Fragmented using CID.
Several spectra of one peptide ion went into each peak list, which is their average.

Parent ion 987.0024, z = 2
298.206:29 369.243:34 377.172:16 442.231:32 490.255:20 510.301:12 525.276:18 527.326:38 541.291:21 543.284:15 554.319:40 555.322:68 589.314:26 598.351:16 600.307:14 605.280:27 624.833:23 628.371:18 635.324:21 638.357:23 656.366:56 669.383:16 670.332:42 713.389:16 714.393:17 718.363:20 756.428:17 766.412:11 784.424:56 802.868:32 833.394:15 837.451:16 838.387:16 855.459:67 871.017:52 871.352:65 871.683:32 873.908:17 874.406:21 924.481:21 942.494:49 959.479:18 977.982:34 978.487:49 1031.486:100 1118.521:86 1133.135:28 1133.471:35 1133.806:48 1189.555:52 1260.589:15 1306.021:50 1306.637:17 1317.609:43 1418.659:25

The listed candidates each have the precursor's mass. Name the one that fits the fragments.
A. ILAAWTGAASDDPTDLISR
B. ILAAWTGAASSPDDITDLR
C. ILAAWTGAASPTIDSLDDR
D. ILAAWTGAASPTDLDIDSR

Answer: D

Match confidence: near certain, 99%
Identified fragments: y3+ = 377.172, y4+ = 490.255, y5+ = 605.280, y6+ = 718.363, y7+ = 833.394, y9+ = 1031.486, y10+ = 1118.521, y11+ = 1189.555, y12+ = 1260.589, y13+ = 1317.609, y14+ = 1418.659, y15++ = 802.868, y16++ = 838.387, y17++ = 873.908, b3+ = 298.206, b4+ = 369.243, b5+ = 555.322, b6+ = 656.366, b7+ = 713.389, b8+ = 784.424, b9+ = 855.459, b10+ = 942.494, b6-H2O+ = 638.357, b8-H2O+ = 766.412, b9-H2O+ = 837.451, b10-H2O+ = 924.481, a5+ = 527.326, a6+ = 628.371, a8+ = 756.428, precursor-H2O++ = 977.982, y17++ M+1 = 874.406, precursor-H2O++ M+1 = 978.487